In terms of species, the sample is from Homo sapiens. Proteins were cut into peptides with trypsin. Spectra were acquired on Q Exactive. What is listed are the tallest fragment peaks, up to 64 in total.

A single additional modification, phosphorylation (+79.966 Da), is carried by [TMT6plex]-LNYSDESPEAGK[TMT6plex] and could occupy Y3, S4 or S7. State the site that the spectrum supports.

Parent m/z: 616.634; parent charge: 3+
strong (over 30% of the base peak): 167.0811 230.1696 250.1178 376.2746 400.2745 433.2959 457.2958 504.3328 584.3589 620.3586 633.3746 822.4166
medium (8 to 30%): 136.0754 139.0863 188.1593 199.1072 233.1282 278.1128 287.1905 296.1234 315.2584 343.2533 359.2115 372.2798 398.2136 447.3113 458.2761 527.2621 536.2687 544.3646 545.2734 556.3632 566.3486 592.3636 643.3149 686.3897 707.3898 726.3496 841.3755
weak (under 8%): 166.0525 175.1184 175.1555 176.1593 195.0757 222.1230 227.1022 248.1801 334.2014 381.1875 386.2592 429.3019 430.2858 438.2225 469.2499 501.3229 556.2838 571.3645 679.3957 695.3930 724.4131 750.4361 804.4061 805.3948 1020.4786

Modified at S7: [TMT6plex]-LNYSDES[Phospho]PEAGK[TMT6plex]. For b4 at 707.3898 and b5 at 822.4166, S7 gives a match and placement on S4 gives none. It is S7, and not Y3, that fits b3 at 620.3586, b4 at 707.3898 and b5 at 822.4166.

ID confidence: 99%
Peaks accounted for:
136.0754  imm(Y)
199.1072  internal PE-28
227.1022  internal PE
230.1696  intact tag
250.1178  internal NY-28
278.1128  internal NY
315.2584  a1
343.2533  b1
376.2746  y1
429.3019  a2
433.2959  y2
457.2958  b2
504.3328  y3
592.3636  a3
620.3586  b3
633.3746  y4
679.3957  a4
707.3898  b4
804.4061  b5-18
805.3948  b5-17
822.4166  b5
1020.4786  b7-98